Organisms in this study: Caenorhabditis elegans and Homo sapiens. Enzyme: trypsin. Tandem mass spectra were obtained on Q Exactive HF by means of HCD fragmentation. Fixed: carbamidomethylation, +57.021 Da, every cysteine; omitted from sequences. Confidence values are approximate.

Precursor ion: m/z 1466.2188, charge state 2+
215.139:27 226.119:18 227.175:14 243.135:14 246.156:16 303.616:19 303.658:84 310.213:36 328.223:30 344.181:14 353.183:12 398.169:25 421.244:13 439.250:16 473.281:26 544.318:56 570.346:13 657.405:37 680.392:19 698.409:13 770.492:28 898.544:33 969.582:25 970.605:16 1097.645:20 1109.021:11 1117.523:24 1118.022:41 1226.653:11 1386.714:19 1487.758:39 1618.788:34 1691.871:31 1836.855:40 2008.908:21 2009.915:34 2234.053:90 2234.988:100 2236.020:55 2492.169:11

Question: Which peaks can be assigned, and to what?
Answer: 215.139 = LT internal; 226.119 = QP internal; 227.175 = b2; 243.135 = LE internal; 246.156 = y2; 310.213 = b3-H2O; 328.223 = b3; 344.181 = TLE internal; 398.169 = PQGD internal; 473.281 = y4; 544.318 = y5; 570.346 = b5; 657.405 = y6; 680.392 = b6-H2O; 698.409 = b6; 770.492 = y7; 898.544 = y8; 969.582 = y9; 1097.645 = y10; 1109.021 = y20-NH3++; 1117.523 = y20++; 1118.022 = y20++ M+1; 1386.714 = y12; 1487.758 = y13; 1618.788 = y14; 1836.855 = y16; 2008.908 = y18; 2009.915 = y18 M+1; 2234.053 = y20

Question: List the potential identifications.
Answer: LLTLEQPQGDSMMTCEQAQLLANLAR, secure, 99%

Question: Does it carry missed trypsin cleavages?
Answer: Missed cleavages: none.

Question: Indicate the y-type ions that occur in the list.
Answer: y2, y4, y5, y6, y7, y8, y9, y10, y12, y13, y14, y16, y18 and y20.